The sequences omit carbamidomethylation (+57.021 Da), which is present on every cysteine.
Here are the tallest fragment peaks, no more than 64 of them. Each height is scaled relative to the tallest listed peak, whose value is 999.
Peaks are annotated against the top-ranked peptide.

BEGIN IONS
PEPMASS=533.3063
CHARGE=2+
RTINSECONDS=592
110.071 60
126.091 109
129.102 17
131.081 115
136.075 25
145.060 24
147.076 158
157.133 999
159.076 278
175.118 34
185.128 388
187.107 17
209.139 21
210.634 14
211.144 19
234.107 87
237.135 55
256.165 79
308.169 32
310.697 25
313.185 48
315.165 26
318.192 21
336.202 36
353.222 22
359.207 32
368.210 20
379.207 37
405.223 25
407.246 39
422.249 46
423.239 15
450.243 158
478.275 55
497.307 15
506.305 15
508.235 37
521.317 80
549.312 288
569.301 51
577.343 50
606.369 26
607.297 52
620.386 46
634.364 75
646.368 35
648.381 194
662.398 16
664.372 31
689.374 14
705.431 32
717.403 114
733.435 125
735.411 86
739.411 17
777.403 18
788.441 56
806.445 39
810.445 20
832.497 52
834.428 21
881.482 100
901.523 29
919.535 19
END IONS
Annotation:
- 147.076: y2+ +AG
- 234.107: y3+ +S
- 569.301: y6+ +HVV
- 739.411: y7+ +K(ac)
- 810.445: y8+ +A
- 881.482: y9+ +A
- 185.128: b2+ +AI
- 256.165: b3+ +A
- 497.307: b5+ +AK(ac)
- 634.364: b6+ +H
- 733.435: b7+ +V
- 832.497: b8+ +V
- 919.535: b9+ +S
- 315.165: y4-H2O+
- 901.523: b9-H2O+
- 157.133: a2+
- 606.369: a6+
- 131.081: SA-CO internal
- 159.076: SA internal
- 187.107: VS internal
- 209.139: HV-CO internal
- 237.135: HV internal
- 308.169: K(ac)H internal
- 313.185: AAK(ac) internal
- 336.202: HVV internal
- 379.207: AK(ac)H internal
- 450.243: AAK(ac)H internal
- 478.275: AK(ac)HV internal
- 506.305: K(ac)HVV internal
- 110.071: Imm-H
- 126.091: Imm-K(ac)-NH3
ID: AIAAK(ac)HVVSAG
Probability: 0.99
Modifications: acetylation on K5
Elemental formula: C47H80N14O14
Share of listed intensity explained: 68%
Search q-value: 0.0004
Measured neutral mass: 1064.598 Da
Order not fixed by the main ion series: A1-I2, A10-G11

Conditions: The analysed material came from Streptomyces coelicolor. Mycelium from TSB with 50 mM glucose was lysed in urea buffer with deacetylase inhibitors, TCA-precipitated and trypsin-digested. Acetyl- or succinyl-lysine peptides were enriched with antibody beads and run by nanoLC-MS/MS, data-dependent top 20, on a Q Exactive Orbitrap. Recorded for this sample: strain: M145; material: mycelium cells; medium: TSB with 50 mM glucose; time: log phase, 2 days. Peptides were produced with trypsin as the protease. The peptide ions were fragmented by HCD; the mass spectrometer was Q Exactive HF-X.